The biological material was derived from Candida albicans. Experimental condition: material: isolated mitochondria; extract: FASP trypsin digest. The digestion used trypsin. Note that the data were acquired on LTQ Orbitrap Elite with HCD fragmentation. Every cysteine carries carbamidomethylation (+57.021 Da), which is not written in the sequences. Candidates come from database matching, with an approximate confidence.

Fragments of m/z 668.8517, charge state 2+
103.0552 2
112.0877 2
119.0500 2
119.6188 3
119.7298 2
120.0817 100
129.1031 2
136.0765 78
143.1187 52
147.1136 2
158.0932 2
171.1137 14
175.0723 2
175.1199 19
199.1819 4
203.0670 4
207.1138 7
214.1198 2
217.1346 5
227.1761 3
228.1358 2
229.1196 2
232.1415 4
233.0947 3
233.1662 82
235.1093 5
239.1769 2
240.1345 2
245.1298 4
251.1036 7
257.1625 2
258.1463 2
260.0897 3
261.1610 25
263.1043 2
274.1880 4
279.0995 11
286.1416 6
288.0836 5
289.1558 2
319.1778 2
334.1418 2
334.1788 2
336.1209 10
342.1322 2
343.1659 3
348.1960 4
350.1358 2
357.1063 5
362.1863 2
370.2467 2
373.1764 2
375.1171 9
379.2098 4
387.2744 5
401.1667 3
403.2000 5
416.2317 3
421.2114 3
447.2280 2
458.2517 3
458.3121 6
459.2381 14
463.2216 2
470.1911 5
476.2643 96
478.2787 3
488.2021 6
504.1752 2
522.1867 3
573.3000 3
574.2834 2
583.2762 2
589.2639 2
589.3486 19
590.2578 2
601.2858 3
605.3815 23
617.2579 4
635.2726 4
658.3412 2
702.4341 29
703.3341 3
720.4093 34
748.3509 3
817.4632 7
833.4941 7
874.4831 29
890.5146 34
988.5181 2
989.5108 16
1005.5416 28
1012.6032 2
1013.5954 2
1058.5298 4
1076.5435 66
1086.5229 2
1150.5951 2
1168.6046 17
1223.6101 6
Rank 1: LFSDGDLIPFGR
Certainty: 0.99
Modified residues: none; Precursor mass error: +4.9 ppm; Matched intensity: 58%; From protein: Ferrochelatase (HEM15, Q59U72); Neutral mass: 1335.689 Da
Marked peaks:
mz,ion
112.0877,imm(R-17)
120.0817,imm(F)
158.0932,y1-17
175.0723,int(SD-28)
175.1199,y1
199.1819,int(LI-28)
203.0670,int(SD)
207.1138,int(FS-28)
217.1346,int(PF-28)
227.1761,int(LI)
229.1196,int(DL)
232.1415,y2
233.1662,a2
235.1093,int(FS)
245.1298,int(PF)
260.0897,int(SDG)
261.1610,b2
286.1416,int(GDL)
288.0836,int(DGD)
348.1960,b3
350.1358,int(FSD)
362.1863,y3-17
375.1171,int(SDGD)
379.2098,y3
401.1667,int(DGDL)
458.2517,y4-18
459.2381,y4-17
463.2216,b4
476.2643,y4
589.3486,y5
617.2579,b6-18
635.2726,b6
702.4341,y6
748.3509,b7
817.4632,y7
874.4831,y8
989.5108,y9
1058.5298,y10-18
1076.5435,y10
1223.6101,y11